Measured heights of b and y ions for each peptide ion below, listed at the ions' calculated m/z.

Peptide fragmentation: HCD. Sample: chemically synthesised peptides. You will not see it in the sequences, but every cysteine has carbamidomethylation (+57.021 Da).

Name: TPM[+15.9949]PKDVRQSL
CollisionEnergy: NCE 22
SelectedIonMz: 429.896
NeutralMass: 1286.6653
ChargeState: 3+
mz_values: [132.102, 199.108, 219.134, 286.149, 343.663, 471.247, 471.772, 503.294, 535.277, 545.290, 578.793, 593.816, 602.362, 717.389, 942.537]
intensity_values: [40, 30, 10, 10, 20, 10, 120, 30, 20, 230, 140, 1000, 40, 30, 40]
ann: ["y1", "b2", "y2", "b5++", "b6++", "b8++", "y8++", "y4", "b9++", "y9++", "b10++", "y10++", "y5", "y6", "y8"]

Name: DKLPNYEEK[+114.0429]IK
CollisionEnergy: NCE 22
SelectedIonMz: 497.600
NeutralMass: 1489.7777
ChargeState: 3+
mz_values: [147.113, 244.129, 251.671, 260.197, 284.658, 316.192, 357.213, 366.190, 380.714, 430.711, 454.266, 462.245, 495.232, 502.335, 519.267, 567.793, 568.309, 616.301, 624.335, 631.377, 672.843, 688.383, 731.372, 760.420, 860.415, 923.483, 989.457]
intensity_values: [120, 180, 20, 160, 110, 40, 260, 120, 50, 200, 90, 230, 50, 320, 30, 360, 750, 120, 310, 1000, 70, 20, 290, 460, 60, 130, 20]
ann: ["y1", "b2", "y3++", "y2", "b5++", "y4++", "b3", "b6++", "y5++", "b7++", "b4", "y6++", "b8++", "y3", "y7++", "y8++", "b5", "b9++", "y9++", "y4", "b10++", "y10++", "b6", "y5", "b7", "y6", "b8"]

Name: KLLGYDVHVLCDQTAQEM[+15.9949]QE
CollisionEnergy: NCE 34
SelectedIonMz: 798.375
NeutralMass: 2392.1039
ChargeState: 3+
mz_values: [148.060, 242.186, 276.119, 355.270, 412.292, 423.154, 463.758, 513.293, 552.197, 569.835, 575.355, 649.850, 680.256, 690.382, 707.363, 771.393, 789.451, 821.917, 857.435, 921.464, 926.509, 985.986, 1025.578, 1138.662, 1298.693, 1413.719]
intensity_values: [515, 394, 818, 394, 61, 758, 1000, 424, 91, 242, 182, 212, 61, 424, 606, 576, 485, 394, 424, 242, 424, 121, 455, 212, 30, 61]
ann: ["y1", "b2", "y2", "b3", "b4", "y3", "b8++", "b9++", "y4", "b10++", "b5", "b11++", "y5", "b6", "b12++", "b13++", "b7", "b14++", "b15++", "b16++", "b8", "b17++", "b9", "b10", "b11", "b12"]

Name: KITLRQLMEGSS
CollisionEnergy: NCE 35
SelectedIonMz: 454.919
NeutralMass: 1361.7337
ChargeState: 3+
mz_values: [106.050, 193.082, 242.186, 343.234, 370.742, 427.285, 492.805, 557.326, 585.837, 740.478, 853.562, 984.602, 1170.666]
intensity_values: [1000, 210, 60, 20, 50, 160, 140, 70, 120, 20, 30, 20, 10]
ann: ["y1", "y2", "b2", "b3", "b6++", "b7++", "b8++", "b9++", "b10++", "b6", "b7", "b8", "b10"]

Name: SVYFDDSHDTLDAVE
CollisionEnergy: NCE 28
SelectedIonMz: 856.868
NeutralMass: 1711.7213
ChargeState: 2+
mz_values: [148.060, 187.108, 247.129, 318.166, 350.171, 433.193, 497.239, 584.233, 612.266, 698.289, 727.293, 733.807, 783.341, 951.384, 986.443, 1066.411, 1101.469, 1167.459, 1216.496, 1280.543, 1363.565, 1395.570, 1466.607, 1526.628, 1565.675]
intensity_values: [560, 630, 800, 60, 450, 40, 60, 110, 30, 1000, 20, 220, 10, 40, 20, 110, 30, 230, 160, 490, 110, 450, 980, 90, 60]
ann: ["y1", "b2", "y2", "y3", "b3", "y4", "b4", "b10++", "b5", "b12++", "b6", "b13++", "b14++", "b8", "y9", "b9", "y10", "b10", "y11", "b11", "y12", "b12", "b13", "y13", "b14"]

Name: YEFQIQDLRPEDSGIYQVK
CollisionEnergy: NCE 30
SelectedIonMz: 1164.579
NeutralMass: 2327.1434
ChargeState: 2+
mz_values: [147.113, 246.181, 374.240, 537.303, 707.409, 794.441, 839.889, 896.431, 909.468, 1041.992, 1083.047, 1091.526, 1135.563, 1193.595, 1419.690, 1534.717, 1621.749, 1678.771, 1791.855, 1954.918]
intensity_values: [74, 222, 111, 407, 74, 407, 74, 37, 111, 74, 37, 111, 444, 1000, 148, 370, 37, 111, 185, 111]
ann: ["y1", "y2", "y3", "y4", "y6", "y7", "b14++", "b15++", "y8", "b17++", "y18++", "b18++", "y10", "b9", "b11", "b12", "b13", "b14", "b15", "b16"]

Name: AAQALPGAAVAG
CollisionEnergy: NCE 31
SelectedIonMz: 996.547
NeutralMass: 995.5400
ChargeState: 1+
mz_values: [143.081, 271.140, 342.177, 455.261, 542.293, 552.314, 609.336, 655.377, 680.373, 751.410, 850.478, 921.515]
intensity_values: [20, 340, 690, 270, 1000, 40, 40, 60, 80, 90, 40, 10]
ann: ["b2", "b3", "b4", "b5", "y7", "b6", "b7", "y8", "b8", "b9", "b10", "b11"]